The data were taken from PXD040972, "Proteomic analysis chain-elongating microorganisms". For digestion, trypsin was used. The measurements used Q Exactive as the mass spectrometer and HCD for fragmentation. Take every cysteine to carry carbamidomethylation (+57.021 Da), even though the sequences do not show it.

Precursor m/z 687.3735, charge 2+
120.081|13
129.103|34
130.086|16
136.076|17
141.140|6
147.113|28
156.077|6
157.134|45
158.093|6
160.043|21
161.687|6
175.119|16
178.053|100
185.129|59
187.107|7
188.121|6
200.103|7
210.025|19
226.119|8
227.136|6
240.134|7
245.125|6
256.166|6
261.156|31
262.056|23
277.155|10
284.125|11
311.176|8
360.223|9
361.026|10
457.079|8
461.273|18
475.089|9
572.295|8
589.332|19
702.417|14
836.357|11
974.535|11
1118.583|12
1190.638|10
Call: IAAGSGTNIQTVNK
Probability: 99%
Modified residues: none; Chemical formula: C57H100N18O21; Error: +1.0 ppm; Backbone bonds with an ion: 9 of 13; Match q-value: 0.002; Observed mass: 1372.732 Da
Explained peaks: 129.10 -> y1-H2O | 130.09 -> y1-NH3 | 147.11 -> y1 | 157.13 -> a2 | 185.13 -> b2 | 200.10 -> int(AAG) | 256.17 -> b3 | 261.16 -> y2 | 360.22 -> y3 | 461.27 -> y4 | 589.33 -> y5 | 702.42 -> y6 | 974.54 -> y9 | 1118.58 -> y11